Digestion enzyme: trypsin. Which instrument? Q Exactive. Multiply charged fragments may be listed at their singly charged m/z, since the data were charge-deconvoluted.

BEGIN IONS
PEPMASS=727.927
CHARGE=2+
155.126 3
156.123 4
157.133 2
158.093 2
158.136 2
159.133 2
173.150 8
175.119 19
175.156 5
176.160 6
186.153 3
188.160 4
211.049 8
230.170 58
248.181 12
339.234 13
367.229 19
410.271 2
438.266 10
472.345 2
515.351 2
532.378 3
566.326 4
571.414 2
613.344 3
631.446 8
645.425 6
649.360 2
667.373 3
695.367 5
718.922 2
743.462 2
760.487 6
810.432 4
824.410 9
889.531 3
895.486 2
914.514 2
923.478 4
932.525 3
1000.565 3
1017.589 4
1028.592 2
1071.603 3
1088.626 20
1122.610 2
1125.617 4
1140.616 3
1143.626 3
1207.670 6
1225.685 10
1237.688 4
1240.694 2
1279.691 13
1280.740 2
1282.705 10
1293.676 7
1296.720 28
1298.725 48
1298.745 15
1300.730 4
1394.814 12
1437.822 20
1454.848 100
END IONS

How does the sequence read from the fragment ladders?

Neutral mass 1453.839 Da (precursor m/z 727.927, 2+).

From a start of water plus a proton (19.018), the y ions read from the C-terminal end:
y1 175.119: +156.101 = R
y2 532.378: +357.259 = K(+229.16)
y3 631.446: +99.068 = V
y4 760.487: +129.041 = E
y5 889.531: +129.044 = E
y6 1017.589: +128.058 = Q
y7 1088.626: +71.037 = A
Mass difference, last y ion to MH+: 366.22 = H with the terminal +229.16

From a start of one proton (1.007), the b ions read from the N-terminal end:
b1 367.229: +366.222 = H with the terminal +229.16
b2 438.266: +71.037 = A
b3 566.326: +128.060 = Q
b4 695.367: +129.041 = E
b5 824.410: +129.043 = E
b6 923.478: +99.068 = V
b7 1280.740: +357.262 = K(+229.16)
Between the last b ion and the whole peptide (MH+ - H2O): 156.10 = R

Answer: the peptide is (tmt)-HAQEEVK(tmt)R, with calculated mass 1453.841 Da.

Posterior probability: 99%
Fragment assignments: 175.12 -> y1, 532.38 -> y2, 631.45 -> y3, 760.49 -> y4, 889.53 -> y5, 1017.59 -> y6, 1088.63 -> y7, 367.23 -> b1, 438.27 -> b2, 566.33 -> b3, 695.37 -> b4, 824.41 -> b5, 923.48 -> b6, 1280.74 -> b7, 158.09 -> y1-NH3, 515.35 -> y2-NH3, 743.46 -> y4-NH3, 1000.57 -> y6-NH3, 1071.60 -> y7-NH3, 339.23 -> a1, 410.27 -> a2, 667.37 -> a4, 895.49 -> a6, 718.92 -> parent-H2O²⁺, 1454.85 -> parent, 230.17 -> whole tag